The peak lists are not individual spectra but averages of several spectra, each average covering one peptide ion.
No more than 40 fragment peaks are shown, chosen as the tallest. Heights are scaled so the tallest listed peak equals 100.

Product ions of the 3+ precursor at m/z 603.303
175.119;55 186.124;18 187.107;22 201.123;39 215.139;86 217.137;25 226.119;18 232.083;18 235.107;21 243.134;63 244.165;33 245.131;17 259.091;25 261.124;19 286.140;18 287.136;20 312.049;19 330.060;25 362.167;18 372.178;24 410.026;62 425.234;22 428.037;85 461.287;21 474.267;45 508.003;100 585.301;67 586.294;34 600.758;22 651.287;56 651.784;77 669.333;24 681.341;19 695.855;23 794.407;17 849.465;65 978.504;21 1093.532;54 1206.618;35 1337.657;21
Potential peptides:
1. IEEVMLDEPQYWKK 99%
Mods: none; Theoretical neutral mass: 1806.8862 Da; Order not shown by the fragments: I1-E2, P9-Y11, W12-K14
Assignments: 461.287 is y3; 849.465 is y6; 425.234 is y6^2; 978.504 is y7; 1093.532 is y8; 1206.618 is y9; 1337.657 is y10; 669.333 is y10^2; 243.134 is b2; 372.178 is b3; 215.139 is a2

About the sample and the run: The sample material stems from Escherichia coli. The experiment used HCD for fragmentation.